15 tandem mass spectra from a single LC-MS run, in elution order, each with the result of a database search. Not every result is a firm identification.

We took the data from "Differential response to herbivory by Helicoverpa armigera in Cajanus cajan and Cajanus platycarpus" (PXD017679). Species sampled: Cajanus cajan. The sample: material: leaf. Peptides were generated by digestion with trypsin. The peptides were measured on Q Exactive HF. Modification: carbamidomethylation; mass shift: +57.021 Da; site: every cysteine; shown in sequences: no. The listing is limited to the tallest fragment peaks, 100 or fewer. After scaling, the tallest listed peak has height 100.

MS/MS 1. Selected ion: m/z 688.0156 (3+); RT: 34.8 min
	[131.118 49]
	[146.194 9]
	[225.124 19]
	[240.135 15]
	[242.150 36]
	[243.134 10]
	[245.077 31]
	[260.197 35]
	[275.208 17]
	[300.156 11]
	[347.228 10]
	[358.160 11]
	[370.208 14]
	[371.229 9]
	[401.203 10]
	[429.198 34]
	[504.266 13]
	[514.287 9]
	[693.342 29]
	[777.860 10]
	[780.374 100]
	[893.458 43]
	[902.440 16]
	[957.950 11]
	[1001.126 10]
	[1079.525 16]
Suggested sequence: LQQLKDEQGELSSSDEKK
Confidence: strong, 90%
Not ruled out: none in contention
Protein match: Regulator of nonsense transcripts 1 isogeny (KK1_013334, A0A151TIY4)
What each peak is:
275.208,y2
693.342,y6
780.374,y7
893.458,y8
1079.525,y10
242.150,b2
370.208,b3
902.440,y16-17^2
225.124,b2-17
243.134,internal-EL
245.077,internal-DE
300.156,internal-GEL

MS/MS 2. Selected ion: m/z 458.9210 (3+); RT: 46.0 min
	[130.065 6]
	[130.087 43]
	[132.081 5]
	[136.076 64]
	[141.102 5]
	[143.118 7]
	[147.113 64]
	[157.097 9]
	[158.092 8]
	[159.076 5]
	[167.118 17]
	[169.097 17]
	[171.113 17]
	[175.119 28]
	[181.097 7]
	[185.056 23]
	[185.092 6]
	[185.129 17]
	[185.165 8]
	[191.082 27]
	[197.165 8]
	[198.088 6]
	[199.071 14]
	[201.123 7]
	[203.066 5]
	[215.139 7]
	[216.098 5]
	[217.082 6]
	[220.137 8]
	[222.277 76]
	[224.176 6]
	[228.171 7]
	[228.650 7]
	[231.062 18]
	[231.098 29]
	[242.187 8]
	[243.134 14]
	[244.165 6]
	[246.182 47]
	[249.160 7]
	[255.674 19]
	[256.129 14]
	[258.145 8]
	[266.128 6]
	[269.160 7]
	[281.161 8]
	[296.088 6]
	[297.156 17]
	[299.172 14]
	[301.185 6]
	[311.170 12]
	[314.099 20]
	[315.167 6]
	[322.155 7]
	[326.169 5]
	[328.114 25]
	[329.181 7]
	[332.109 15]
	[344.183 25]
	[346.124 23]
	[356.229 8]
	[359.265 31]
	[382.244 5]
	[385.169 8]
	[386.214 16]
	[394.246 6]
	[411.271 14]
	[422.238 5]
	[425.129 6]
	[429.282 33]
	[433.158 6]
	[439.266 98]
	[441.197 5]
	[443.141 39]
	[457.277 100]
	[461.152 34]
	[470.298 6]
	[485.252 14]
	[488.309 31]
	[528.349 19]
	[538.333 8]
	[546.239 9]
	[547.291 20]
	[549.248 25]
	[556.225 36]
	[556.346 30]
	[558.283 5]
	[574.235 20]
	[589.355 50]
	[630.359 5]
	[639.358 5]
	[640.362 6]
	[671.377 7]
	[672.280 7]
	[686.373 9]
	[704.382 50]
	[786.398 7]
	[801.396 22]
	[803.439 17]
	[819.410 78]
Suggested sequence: KLGGTVDDTELVK
Confidence: very strong, 99%
Not ruled out: none in contention
Protein match: T-complex protein 1 subunit delta (KK1_015964, A0A151T361)
What each peak is:
147.113,y1
246.182,y2
359.265,y3
488.309,y4
589.355,y5
704.382,y6
819.410,y7
242.187,b2
356.229,b4
457.277,b5
556.346,b6
671.377,b7
786.398,b8
130.087,y1-17
228.171,y2-18
470.298,y4-18
686.373,y6-18
344.183,y6-17^2
801.396,y7-18
558.283,y11-18^2
224.176,b2-18
141.102,b3-18^2
439.266,b5-18
220.137,b5-18^2
538.333,b6-18
429.282,a5
528.349,a6
143.118,internal-LG-28
159.076,internal-GT
171.113,internal-LG
198.088,internal-GGT-18
199.071,internal-DT-18
201.123,internal-TV
203.066,internal-DD-28
215.139,internal-EL-28
216.098,internal-GGT
217.082,internal-DT
231.062,internal-DD
231.098,internal-TE
243.134,internal-EL
258.145,internal-GTV
314.099,internal-DDT-18
315.167,internal-GGTV
328.114,internal-DTE-18
329.181,internal-LGGT
332.109,internal-DDT
346.124,internal-DTE
461.152,internal-DDTE

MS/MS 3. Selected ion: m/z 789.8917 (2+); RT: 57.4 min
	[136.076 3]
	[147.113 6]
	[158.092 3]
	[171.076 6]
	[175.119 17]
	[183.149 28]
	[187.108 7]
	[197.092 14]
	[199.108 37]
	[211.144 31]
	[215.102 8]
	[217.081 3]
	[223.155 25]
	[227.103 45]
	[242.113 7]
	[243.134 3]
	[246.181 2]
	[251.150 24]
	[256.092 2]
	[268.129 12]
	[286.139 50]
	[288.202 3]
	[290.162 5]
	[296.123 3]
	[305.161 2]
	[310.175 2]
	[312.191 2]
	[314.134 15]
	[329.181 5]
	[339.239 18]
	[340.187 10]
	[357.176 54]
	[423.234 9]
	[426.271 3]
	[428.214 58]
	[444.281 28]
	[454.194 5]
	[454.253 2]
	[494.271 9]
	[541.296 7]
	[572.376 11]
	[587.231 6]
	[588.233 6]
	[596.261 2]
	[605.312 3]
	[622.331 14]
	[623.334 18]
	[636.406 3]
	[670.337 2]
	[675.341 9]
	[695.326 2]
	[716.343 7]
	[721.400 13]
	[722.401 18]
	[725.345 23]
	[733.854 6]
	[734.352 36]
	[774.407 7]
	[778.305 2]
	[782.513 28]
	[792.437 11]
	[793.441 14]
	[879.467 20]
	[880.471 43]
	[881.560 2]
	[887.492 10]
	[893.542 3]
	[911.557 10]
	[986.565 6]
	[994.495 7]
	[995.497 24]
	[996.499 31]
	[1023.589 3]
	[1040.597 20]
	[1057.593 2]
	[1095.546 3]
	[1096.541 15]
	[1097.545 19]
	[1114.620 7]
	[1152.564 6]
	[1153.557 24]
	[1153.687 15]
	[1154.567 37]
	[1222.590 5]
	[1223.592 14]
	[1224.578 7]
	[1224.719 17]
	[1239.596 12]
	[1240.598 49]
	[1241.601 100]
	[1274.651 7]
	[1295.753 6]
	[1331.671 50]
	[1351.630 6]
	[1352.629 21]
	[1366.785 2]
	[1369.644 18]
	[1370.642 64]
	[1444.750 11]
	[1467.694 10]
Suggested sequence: LPESGTDSAVQATFR
Confidence: strong, 90%
Not ruled out: none in contention
Protein match: Uncharacterized protein (KK1_010387, A0A151TVQ5)
What each peak is:
175.119,y1
423.234,y3
494.271,y4
622.331,y5
721.400,y6
792.437,y7
879.467,y8
994.495,y9
1095.546,y10
1152.564,y11
1239.596,y12
211.144,b2
340.187,b3
158.092,y1-17
305.161,y2-17
183.149,a2
312.191,a3

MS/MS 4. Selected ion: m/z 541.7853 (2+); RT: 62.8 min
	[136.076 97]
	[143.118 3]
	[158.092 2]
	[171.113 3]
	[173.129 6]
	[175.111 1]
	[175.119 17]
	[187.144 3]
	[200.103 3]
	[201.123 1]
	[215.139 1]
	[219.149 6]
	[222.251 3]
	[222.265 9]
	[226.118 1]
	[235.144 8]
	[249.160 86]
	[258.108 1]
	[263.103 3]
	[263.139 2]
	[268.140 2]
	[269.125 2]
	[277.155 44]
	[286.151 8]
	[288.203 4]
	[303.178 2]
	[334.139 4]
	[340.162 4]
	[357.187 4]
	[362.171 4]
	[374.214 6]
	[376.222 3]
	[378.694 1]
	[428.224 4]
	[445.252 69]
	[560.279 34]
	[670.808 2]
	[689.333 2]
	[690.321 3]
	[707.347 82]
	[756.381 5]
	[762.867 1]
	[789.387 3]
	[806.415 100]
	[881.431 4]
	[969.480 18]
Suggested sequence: LYVFDAAQR
Confidence: very strong, 99%
Not ruled out: none in contention
Protein match: Aconitate hydratase (KK1_034738, A0A151RMM1)
What each peak is:
175.119,y1
303.178,y2
374.214,y3
445.252,y4
560.279,y5
707.347,y6
806.415,y7
969.480,y8
277.155,b2
376.222,b3
158.092,y1-17
286.151,y2-17
357.187,y3-17
428.224,y4-17
689.333,y6-18
690.321,y6-17
789.387,y7-17
249.160,a2
200.103,internal-AQ
235.144,internal-YV-28
258.108,internal-DAA
263.103,internal-FD
263.139,internal-YV
334.139,internal-FDA
362.171,internal-VFD
136.076,immonium Y

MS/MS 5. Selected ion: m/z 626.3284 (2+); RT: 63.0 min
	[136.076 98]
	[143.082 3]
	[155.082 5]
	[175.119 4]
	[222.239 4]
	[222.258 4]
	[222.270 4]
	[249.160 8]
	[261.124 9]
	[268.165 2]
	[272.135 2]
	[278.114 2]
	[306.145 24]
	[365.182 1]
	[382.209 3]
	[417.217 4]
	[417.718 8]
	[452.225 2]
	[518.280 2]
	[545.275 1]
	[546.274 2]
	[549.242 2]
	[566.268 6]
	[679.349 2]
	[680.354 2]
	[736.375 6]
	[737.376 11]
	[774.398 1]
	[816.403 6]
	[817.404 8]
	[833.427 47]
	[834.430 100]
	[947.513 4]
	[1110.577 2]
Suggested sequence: AAYIPGINYNR
Confidence: very strong, 99%
Not ruled out: none in contention
Protein match: Non-specific lipid-transfer protein (KK1_033984, A0A151RPP8)
What each peak is:
175.119,y1
452.225,y3
566.268,y4
679.349,y5
736.375,y6
833.427,y7
417.217,y7^2
143.082,b2
306.145,b3
272.135,y2-17
549.242,y4-17
816.403,y7-17
155.082,internal-PG
268.165,internal-IPG
278.114,internal-NY
382.209,internal-PGIN
545.275,internal-PGINY
136.076,immonium Y

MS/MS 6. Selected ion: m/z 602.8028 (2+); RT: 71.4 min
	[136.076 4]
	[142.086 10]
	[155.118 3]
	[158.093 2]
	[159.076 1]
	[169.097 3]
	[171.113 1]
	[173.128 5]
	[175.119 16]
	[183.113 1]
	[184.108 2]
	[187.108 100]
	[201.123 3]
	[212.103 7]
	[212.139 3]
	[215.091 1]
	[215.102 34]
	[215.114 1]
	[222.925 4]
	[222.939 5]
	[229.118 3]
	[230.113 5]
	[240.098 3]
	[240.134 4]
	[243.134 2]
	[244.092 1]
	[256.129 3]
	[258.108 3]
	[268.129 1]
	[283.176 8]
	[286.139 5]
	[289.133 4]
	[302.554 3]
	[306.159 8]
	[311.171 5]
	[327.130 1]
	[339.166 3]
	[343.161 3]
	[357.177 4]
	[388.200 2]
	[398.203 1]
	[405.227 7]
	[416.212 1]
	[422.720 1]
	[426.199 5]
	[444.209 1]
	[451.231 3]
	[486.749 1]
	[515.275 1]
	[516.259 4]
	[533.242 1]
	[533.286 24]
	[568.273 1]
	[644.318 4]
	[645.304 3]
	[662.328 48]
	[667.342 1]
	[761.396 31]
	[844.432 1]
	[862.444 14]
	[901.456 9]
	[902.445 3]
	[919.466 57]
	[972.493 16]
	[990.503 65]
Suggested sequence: DVAGTVEQVMR
Confidence: very strong, 99%
Not ruled out: none in contention
Protein match: 4-hydroxy-3-methylbut-2-en-1-yl diphosphate synthase (ferredoxin), chloroplastic (KK1_038311, A0A151RCK5)
What each peak is:
175.119,y1
306.159,y2
405.227,y3
533.286,y4
662.328,y5
761.396,y6
862.444,y7
919.466,y8
990.503,y9
215.102,b2
286.139,b3
343.161,b4
444.209,b5
158.093,y1-17
289.133,y2-17
388.200,y3-17
515.275,y4-18
516.259,y4-17
644.318,y5-18
645.304,y5-17
844.432,y7-18
422.720,y7-18^2
901.456,y8-18
902.445,y8-17
451.231,y8-18^2
972.493,y9-18
486.749,y9-18^2
268.129,b3-18
426.199,b5-18
187.108,a2
416.212,a5
159.076,internal-GT
171.113,internal-VA
173.128,internal-TV-28
183.113,internal-TV-18
201.123,internal-TV
212.103,internal-AGT-18
229.118,internal-VE
230.113,internal-AGT
240.098,internal-EQ-18
258.108,internal-EQ
339.166,internal-VEQ-18
357.177,internal-VEQ

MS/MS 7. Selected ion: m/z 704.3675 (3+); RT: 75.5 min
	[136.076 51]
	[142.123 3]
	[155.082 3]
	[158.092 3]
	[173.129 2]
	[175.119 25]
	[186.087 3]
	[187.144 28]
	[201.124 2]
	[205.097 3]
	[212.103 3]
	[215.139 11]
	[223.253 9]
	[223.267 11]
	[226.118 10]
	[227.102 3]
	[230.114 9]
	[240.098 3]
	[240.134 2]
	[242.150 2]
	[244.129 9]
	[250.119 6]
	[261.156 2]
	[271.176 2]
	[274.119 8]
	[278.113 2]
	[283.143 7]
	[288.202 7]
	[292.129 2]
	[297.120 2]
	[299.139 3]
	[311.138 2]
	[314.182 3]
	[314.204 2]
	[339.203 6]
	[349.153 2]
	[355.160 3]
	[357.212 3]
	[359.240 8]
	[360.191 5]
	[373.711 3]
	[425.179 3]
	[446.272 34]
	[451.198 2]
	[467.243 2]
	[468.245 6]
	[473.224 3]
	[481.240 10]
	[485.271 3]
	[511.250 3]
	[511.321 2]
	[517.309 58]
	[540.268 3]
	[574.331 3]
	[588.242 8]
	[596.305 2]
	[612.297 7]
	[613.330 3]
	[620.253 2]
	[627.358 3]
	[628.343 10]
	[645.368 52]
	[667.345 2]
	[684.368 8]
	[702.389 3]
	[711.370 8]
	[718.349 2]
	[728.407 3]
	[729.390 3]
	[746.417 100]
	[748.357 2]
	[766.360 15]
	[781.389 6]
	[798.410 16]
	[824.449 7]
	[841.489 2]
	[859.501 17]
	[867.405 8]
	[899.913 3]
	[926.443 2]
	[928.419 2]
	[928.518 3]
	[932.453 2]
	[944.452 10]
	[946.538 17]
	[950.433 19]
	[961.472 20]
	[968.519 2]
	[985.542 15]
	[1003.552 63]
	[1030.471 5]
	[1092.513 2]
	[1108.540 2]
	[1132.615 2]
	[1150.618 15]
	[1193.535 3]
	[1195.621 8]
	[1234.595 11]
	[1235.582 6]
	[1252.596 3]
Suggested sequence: DKIQQANYFGSLTQASAIR
Confidence: very strong, 99%
Not ruled out: none in contention
What each peak is:
175.119,y1
288.202,y2
359.240,y3
446.272,y4
517.309,y5
645.368,y6
746.417,y7
373.711,y7^2
859.501,y8
946.538,y9
1003.552,y10
1150.618,y11
244.129,b2
357.212,b3
485.271,b4
613.330,b5
684.368,b6
798.410,b7
961.472,b8
481.240,b8^2
1108.540,b9
1252.596,b11
158.092,y1-17
271.176,y2-17
627.358,y6-18
628.343,y6-17
314.182,y6-18^2
728.407,y7-18
729.390,y7-17
841.489,y8-18
928.518,y9-18
985.542,y10-18
1132.615,y11-18
226.118,b2-18
227.102,b2-17
339.203,b3-18
468.245,b4-17
596.305,b5-17
667.345,b6-17
781.389,b7-17
944.452,b8-17
1234.595,b11-18
173.129,internal-SL-28
186.087,internal-AN
187.144,internal-LT-28
201.124,internal-SL
205.097,internal-FG
212.103,internal-TQ-18
215.139,internal-LT
230.114,internal-TQ
242.150,internal-IQ
250.119,internal-NY-28
274.119,internal-FGS-18
278.113,internal-NY
283.143,internal-YF-28
292.129,internal-FGS
311.138,internal-YF
349.153,internal-ANY
425.179,internal-NYF
136.076,immonium Y

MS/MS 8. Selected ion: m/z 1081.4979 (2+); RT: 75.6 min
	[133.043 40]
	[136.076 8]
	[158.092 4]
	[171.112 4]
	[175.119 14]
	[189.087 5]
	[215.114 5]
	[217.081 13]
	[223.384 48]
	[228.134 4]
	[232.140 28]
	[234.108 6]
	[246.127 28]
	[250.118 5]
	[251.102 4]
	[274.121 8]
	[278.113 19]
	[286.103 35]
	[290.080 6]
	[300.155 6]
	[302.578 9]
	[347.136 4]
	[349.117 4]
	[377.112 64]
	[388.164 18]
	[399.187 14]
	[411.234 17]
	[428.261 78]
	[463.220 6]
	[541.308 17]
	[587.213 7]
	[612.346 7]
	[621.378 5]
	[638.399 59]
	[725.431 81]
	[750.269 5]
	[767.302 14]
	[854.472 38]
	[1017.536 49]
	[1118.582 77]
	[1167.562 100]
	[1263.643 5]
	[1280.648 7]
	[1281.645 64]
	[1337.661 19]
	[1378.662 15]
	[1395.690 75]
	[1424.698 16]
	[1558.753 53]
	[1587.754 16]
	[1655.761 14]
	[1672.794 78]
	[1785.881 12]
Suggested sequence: SECINYNYTYESPLPVGR
Confidence: very strong, 99%
Not ruled out: none in contention
What each peak is:
175.119,y1
232.140,y2
428.261,y4
638.399,y6
725.431,y7
854.472,y8
1017.536,y9
1118.582,y10
1281.645,y11
1395.690,y12
1558.753,y13
1672.794,y14
1785.881,y15
217.081,b2
377.112,b3
767.302,b6
158.092,y1-17
215.114,y2-17
411.234,y4-17
621.378,y6-17
1263.643,y11-18
1378.662,y12-17
1655.761,y14-17
587.213,b5-17
750.269,b6-17
189.087,a2
349.117,a3
228.134,internal-IN
246.127,internal-CI-28
250.118,internal-NY-28
274.121,internal-CI
278.113,internal-NY
290.080,internal-EC
388.164,internal-CIN
133.043,immonium C(cam)
136.076,immonium Y

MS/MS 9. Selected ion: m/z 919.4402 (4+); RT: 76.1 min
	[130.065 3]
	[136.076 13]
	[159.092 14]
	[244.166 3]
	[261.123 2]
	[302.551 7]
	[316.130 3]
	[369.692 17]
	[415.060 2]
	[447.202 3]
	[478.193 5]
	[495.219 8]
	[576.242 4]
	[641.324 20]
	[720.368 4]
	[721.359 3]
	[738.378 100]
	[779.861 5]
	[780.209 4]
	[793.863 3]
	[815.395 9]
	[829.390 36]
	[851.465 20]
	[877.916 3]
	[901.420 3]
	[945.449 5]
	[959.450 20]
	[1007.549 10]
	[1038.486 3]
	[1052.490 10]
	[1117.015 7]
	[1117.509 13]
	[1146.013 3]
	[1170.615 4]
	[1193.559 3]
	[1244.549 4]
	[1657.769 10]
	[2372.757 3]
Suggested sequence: APGETCHIVIDHGGNVPYWEGQSYGVIPPGENPK
Confidence: strong, 90%
Not ruled out: none in contention
Protein match: Ferredoxin--NADP reductase, chloroplastic (KK1_017031, A0A151T642)
What each peak is:
244.166,y2
641.324,y6
738.378,y7
369.692,y7^2
851.465,y8
1007.549,y10
1170.615,y11
1193.559,b11
779.861,b15^2
1657.769,b16
829.390,b16^2
877.916,b17^2
959.450,b18^2
1052.490,b19^2
1117.015,b20^2
720.368,y7-18
1244.549,b23-17^2
261.123,internal-PY
316.130,internal-WE
447.202,internal-PYW
495.219,internal-PPGEN
576.242,internal-PYWE
136.076,immonium Y
159.092,immonium W
1117.509,b20^2 M+1

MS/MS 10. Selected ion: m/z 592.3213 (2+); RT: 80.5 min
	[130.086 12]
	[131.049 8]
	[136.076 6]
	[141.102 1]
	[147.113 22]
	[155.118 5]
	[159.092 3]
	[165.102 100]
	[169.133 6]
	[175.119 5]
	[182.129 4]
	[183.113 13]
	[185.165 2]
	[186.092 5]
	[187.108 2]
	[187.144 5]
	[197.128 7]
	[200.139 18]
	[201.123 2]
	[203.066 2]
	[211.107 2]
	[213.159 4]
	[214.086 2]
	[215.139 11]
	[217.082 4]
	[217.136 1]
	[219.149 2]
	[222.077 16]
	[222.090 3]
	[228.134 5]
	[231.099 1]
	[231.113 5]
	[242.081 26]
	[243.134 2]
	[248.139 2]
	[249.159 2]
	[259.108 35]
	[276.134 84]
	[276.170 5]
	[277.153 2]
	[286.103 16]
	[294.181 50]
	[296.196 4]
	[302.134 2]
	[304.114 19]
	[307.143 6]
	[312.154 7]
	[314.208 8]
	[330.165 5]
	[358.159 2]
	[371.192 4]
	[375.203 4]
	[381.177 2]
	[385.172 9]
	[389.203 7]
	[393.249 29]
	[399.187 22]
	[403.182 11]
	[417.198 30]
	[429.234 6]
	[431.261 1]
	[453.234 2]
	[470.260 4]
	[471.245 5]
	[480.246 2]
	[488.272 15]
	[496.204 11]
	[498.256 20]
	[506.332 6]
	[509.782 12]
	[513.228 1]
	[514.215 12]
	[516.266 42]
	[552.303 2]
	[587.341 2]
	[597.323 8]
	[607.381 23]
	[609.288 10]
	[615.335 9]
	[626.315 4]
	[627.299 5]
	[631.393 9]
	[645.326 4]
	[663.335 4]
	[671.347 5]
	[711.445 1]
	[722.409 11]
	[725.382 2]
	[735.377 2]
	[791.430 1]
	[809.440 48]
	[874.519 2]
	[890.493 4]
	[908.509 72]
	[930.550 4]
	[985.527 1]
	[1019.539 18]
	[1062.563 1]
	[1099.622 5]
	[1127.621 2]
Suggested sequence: FQVSDTLVFK
Confidence: very strong, 99%
Not ruled out: none in contention
Protein match: Early nodulin-like protein 2 (KK1_014273, A0A151SVM2)
What each peak is:
147.113,y1
294.181,y2
393.249,y3
506.332,y4
607.381,y5
722.409,y6
809.440,y7
908.509,y8
276.134,b2
375.203,b3
130.086,y1-17
276.170,y2-18
277.153,y2-17
791.430,y7-18
890.493,y8-18
509.782,y9-18^2
259.108,b2-17
248.139,a2
185.165,internal-LV-28
187.108,internal-VS
187.144,internal-TL-28
197.128,internal-TL-18
200.139,internal-QV-28
203.066,internal-SD
213.159,internal-LV
215.139,internal-TL
217.082,internal-DT
228.134,internal-QV
286.103,internal-SDT-18
296.196,internal-TLV-18
302.134,internal-VSD
304.114,internal-SDT
312.154,internal-DTL-18
314.208,internal-TLV
330.165,internal-DTL
403.182,internal-VSDT
417.198,internal-SDTL
429.234,internal-DTLV

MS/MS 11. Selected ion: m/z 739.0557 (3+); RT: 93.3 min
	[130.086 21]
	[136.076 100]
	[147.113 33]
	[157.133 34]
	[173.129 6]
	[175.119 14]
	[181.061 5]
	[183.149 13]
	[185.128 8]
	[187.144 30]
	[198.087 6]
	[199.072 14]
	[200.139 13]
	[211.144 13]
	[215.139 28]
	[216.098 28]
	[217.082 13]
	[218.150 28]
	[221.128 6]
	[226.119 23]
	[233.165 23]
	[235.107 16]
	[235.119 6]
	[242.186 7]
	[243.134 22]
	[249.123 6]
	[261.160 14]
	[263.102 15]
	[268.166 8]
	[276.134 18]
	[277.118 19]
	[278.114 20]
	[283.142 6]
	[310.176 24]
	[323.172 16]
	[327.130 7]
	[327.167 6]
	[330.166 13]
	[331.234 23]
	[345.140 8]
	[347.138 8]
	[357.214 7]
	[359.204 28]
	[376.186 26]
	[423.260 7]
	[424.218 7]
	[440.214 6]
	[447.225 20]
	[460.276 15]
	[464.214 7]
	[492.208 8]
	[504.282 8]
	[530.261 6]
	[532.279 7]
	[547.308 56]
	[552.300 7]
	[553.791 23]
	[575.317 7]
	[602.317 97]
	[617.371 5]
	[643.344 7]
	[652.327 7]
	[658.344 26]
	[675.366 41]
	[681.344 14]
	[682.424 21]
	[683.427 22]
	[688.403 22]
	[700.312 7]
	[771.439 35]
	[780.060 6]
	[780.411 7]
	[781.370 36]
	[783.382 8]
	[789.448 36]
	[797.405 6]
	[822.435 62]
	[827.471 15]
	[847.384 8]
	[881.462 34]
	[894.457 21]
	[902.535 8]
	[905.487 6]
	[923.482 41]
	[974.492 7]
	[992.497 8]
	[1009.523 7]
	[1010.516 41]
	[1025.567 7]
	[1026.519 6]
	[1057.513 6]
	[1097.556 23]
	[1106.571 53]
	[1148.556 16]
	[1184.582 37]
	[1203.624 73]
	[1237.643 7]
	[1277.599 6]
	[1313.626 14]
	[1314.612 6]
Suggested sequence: LKDFLATIESSSTFQSEIAK
Confidence: very strong, 99%
Not ruled out: none in contention
Protein match: Serine hydroxymethyltransferase (KK1_036495, A0A151RHY4)
What each peak is:
147.113,y1
218.150,y2
331.234,y3
460.276,y4
547.308,y5
675.366,y6
822.435,y7
923.482,y8
1010.516,y9
1097.556,y10
1184.582,y11
1313.626,y12
242.186,b2
357.214,b3
504.282,b4
617.371,b5
688.403,b6
789.448,b7
902.535,b8
130.086,y1-17
200.139,y2-18
658.344,y6-17
992.497,y9-18
771.439,b7-18
1026.519,b19-17^2
327.130,internal-QSE-18
330.166,internal-IES
345.140,internal-QSE
376.186,internal-DFL
447.225,internal-DFLA
464.214,internal-STFQ
492.208,internal-FQSE
Probable second peptide in the scan: GGYFEMTNIPPQTVEEIYK (3+), giving b3 278.114, y2 310.176, y3 423.260, y4 552.300, y5 681.344, y6 780.411, y7 881.462, y8 1009.523, y9 1106.571, y10 1203.624

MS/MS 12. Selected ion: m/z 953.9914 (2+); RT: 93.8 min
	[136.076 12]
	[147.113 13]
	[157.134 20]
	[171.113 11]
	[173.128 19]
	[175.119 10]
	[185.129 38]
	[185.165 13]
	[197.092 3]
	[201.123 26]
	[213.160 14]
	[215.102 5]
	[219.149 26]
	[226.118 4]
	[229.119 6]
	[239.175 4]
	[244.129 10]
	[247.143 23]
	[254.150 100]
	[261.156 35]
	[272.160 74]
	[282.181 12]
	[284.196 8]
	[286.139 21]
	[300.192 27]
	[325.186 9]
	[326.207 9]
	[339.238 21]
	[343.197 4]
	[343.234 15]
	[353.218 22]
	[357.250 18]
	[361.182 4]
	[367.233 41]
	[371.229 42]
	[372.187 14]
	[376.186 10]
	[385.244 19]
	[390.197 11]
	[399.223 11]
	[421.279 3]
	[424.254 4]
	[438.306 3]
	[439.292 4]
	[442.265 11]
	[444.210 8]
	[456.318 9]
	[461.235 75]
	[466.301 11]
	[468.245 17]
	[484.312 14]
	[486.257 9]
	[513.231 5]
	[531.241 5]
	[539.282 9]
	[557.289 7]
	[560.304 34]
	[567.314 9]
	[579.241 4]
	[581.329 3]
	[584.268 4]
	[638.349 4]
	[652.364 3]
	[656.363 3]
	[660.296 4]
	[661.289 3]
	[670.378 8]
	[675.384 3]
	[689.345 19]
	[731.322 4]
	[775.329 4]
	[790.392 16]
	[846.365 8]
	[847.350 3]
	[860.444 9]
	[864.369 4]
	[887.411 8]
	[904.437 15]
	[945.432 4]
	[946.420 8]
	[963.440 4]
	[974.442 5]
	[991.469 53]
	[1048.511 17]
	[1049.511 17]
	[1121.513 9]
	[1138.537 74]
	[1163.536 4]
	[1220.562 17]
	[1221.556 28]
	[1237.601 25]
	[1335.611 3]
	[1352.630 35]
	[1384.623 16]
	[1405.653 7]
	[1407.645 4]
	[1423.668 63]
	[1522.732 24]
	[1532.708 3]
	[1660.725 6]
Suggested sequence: IASLVADVFSNTEVAENK
Confidence: very strong, 99%
Not ruled out: none in contention
Protein match: NAD(P)-binding domain-containing protein (KK1_033192, A0A151RRZ0)
What each peak is:
147.113,y1
261.156,y2
390.197,y3
461.235,y4
560.304,y5
689.345,y6
790.392,y7
904.437,y8
991.469,y9
1138.537,y10
1237.601,y11
1352.630,y12
1423.668,y13
1522.732,y14
185.129,b2
272.160,b3
385.244,b4
484.312,b5
670.378,b7
244.129,y2-17
372.187,y3-18
444.210,y4-17
887.411,y8-17
974.442,y9-17
1121.513,y10-17
1335.611,y12-17
1405.653,y13-18
254.150,b3-18
367.233,b4-18
466.301,b5-18
652.364,b7-18
157.134,a2
357.250,a4
456.318,a5
171.113,internal-VA
173.128,internal-SL-28
185.165,internal-LV-28
201.123,internal-SL
213.160,internal-LV
215.102,internal-DV
229.119,internal-EV
282.181,internal-SLV-18
284.196,internal-LVA
286.139,internal-VAD
300.192,internal-SLV
371.229,internal-ASLV
399.223,internal-LVAD
Probable second peptide in the scan: FVEFYGDGMGELSLADR (2+), giving y1 175.119, b2 247.143, y3 361.182, b3 376.186, y8 860.444, y10 1048.511, y11 1163.536, y12 1220.562

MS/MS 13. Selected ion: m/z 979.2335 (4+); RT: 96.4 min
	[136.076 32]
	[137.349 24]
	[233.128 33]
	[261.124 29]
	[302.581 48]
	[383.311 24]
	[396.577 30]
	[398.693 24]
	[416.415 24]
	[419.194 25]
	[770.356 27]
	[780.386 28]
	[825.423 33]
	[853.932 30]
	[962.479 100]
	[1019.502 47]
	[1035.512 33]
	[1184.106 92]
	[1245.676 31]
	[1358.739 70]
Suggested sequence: SLM[Oxidation]APYLPQGGTGGGGSPYSEGGALYALGLIHANHGEGIK
Confidence: weak, 60%
Not ruled out: none in contention
What each peak is:
825.423,y8
962.479,y9
1245.676,y12
1358.739,y13
1184.106,y23^2
419.194,b4
233.128,internal-PY-28
261.124,internal-PY
136.076,immonium Y

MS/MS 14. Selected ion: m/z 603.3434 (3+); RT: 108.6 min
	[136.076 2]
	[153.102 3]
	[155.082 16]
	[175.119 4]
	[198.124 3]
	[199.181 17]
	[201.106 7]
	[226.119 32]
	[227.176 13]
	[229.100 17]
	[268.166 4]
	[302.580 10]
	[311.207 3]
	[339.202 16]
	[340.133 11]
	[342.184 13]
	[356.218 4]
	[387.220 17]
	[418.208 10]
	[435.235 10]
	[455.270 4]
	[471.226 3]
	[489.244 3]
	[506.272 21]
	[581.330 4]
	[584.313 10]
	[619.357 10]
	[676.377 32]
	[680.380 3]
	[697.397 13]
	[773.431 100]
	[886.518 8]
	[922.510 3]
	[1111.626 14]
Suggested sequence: LLEPMLPQLPGIAPYR
Confidence: very strong, 99%
Not ruled out: none in contention
Protein match: phosphoenolpyruvate carboxylase (KK1_025033, A0A151SE33)
What each peak is:
175.119,y1
435.235,y3
506.272,y4
619.357,y5
676.377,y6
773.431,y7
387.220,y7^2
886.518,y8
1111.626,y10
227.176,b2
356.218,b3
584.313,b5
697.397,b6
922.510,b8
418.208,y3-17
489.244,y4-17
199.181,a2
155.082,internal-PG
198.124,internal-PQ-28
201.106,internal-PM-28
226.119,internal-PQ
229.100,internal-PM
268.166,internal-LPG
339.202,internal-LPQ
342.184,internal-PML
471.226,internal-LEPM
680.380,internal-PMLPQL
136.076,immonium Y

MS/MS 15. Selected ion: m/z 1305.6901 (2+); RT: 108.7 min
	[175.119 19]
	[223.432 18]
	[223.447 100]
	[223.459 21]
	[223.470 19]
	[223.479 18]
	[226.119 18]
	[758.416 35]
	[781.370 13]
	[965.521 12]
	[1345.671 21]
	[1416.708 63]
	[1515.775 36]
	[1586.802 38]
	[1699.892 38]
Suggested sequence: AIDIAANEILAVATSGQVDQVQLDR
Confidence: strong, 90%
Not ruled out: none in contention
Protein match: Complex III subunit II (KK1_023842, A0A151TKF1)
What each peak is:
175.119,y1
758.416,y6
1345.671,y12
1416.708,y13
1515.775,y14
1586.802,y15
1699.892,y16
781.370,b8-17